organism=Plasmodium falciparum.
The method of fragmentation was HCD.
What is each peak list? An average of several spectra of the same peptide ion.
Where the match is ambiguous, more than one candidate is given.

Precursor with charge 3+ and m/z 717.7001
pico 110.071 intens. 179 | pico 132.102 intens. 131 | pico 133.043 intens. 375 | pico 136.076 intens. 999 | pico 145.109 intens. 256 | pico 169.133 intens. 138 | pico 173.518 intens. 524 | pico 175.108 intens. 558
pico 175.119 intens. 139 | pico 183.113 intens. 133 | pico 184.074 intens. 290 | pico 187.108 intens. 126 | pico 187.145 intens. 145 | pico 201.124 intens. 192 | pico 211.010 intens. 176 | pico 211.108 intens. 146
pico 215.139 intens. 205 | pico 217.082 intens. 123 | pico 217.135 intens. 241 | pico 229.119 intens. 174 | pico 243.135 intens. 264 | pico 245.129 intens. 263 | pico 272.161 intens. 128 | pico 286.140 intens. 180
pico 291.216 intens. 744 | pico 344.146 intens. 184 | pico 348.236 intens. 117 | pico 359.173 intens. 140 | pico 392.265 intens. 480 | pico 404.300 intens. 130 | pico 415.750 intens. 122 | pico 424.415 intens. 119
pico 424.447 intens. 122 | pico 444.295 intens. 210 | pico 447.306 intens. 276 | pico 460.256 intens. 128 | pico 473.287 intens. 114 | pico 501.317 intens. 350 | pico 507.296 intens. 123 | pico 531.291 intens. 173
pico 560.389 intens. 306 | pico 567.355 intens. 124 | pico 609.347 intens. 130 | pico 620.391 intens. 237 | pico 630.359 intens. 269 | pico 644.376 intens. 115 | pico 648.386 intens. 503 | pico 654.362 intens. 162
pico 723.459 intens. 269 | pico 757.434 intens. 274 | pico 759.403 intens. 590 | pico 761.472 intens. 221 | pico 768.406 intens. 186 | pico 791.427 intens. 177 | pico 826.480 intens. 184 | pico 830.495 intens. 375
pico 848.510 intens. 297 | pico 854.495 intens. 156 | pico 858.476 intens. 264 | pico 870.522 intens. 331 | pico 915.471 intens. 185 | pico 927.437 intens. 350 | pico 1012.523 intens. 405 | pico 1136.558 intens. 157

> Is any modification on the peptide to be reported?
Yes. The peptide carries the following: an iTRAQ 4-plex tag on the N-terminus, carbamidomethylation on C9 and an iTRAQ 4-plex tag on K16.

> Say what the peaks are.
291.22 y1 +K(+144.10), 392.27 y2 +T, 507.30 y3 +D, 654.36 y4 +F, 768.41 y5 +N, 915.47 y6 +F, 1012.52 y7 +P, 444.30 b3 +(+144.10)-SVL, 501.32 b4 +G, 648.39 b5 +F, 761.47 b6 +L, 848.51 b7 +S, 830.50 b7-H2O, 620.39 a5, 359.17 int(PFN), 133.04 immonium C(cam), 145.11 cleaved tag

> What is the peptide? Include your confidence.
(+144.10)-SVLGFLSMC(+57.02)PFNFDTK(+144.10) [confident, 99%]

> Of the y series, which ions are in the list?
y1, y2, y3, y4, y5, y6 and y7.

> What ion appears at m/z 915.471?
The m/z 915.471 peak is y6, meaning the last 6 residues (FNFDTK), charge 1+.

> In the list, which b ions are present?
b3, b4, b5, b6 and b7.